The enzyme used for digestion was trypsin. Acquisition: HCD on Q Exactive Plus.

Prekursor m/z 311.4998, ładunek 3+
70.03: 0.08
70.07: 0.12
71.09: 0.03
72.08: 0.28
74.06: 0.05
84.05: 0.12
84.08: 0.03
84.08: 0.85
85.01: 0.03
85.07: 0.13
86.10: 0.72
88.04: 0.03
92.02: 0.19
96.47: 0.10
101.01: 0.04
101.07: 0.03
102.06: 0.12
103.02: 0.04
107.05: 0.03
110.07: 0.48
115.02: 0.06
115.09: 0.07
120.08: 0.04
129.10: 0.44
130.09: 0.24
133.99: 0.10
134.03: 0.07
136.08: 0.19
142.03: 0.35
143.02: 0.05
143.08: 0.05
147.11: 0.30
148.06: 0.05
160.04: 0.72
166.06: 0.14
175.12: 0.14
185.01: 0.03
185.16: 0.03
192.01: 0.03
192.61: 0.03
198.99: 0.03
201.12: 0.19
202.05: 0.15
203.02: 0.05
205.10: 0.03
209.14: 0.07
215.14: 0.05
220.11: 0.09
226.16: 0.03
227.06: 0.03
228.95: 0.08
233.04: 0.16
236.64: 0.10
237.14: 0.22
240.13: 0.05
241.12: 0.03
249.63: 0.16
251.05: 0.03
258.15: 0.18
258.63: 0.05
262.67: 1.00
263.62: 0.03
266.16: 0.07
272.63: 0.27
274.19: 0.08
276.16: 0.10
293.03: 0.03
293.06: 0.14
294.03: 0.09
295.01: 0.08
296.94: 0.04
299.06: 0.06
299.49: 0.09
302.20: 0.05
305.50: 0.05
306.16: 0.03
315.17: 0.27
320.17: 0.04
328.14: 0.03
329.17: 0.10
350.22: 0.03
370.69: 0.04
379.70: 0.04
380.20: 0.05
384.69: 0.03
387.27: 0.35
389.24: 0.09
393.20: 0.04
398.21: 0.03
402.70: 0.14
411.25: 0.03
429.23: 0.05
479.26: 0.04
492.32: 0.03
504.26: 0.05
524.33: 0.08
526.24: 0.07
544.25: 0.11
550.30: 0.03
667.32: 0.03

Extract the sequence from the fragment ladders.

Neutral precursor mass: 931.478 Da, from m/z 311.4998 at charge 3+.

y series from the C-terminal end, starting value H2O + H+ (19.018):
y1 147.11: +128.09 = K
y2 276.16: +129.05 = E
y3 389.24: +113.08 = L/I
y4 504.26: +115.02 = D
y5 667.32: +163.06 = Y
Last y ion to whole peptide (MH+): 265.16 = a gap that fits H + K (order open)

b series, N-terminal end first, starting from the mass of a proton (1.007):
b2 266.16: +265.15 = a gap that fits H + K (order open)
b3 429.23: +163.07 = Y
b4 544.25: +115.02 = D
MH+ minus water minus the last b ion: 370.22 = a gap of unknown composition

That gives <265.15>YDLEK; these steps do not settle the rest. L is written for L/I.

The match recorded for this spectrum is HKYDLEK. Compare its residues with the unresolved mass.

Gap 265.15 -> HK (265.154)
Calculated mass 931.476 Da; observed 931.478 Da.

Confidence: 99%
Fragment ions: y1++ 74.06 | immonium E-H2O 84.05 | immonium K-NH3 84.08 | immonium L/I 86.10 | immonium D 88.04 | immonium E 102.06 | immonium H 110.07 | y1-H2O 129.10 | y1-NH3 130.09 | immonium Y 136.08 | y1 147.11 | y2-H2O 258.15 | b4-H2O++ 263.62 | b2 266.16 | b4++ 272.63 | y2 276.16 | precursor-H2O+++ 305.50 | b5-H2O++ 320.17 | b5++ 329.17 | b6-H2O++ 384.69 | y3 389.24 | y6++ 398.21 | b3 429.23 | y4 504.26 | b4-H2O 526.24 | b4 544.25 | y5 667.32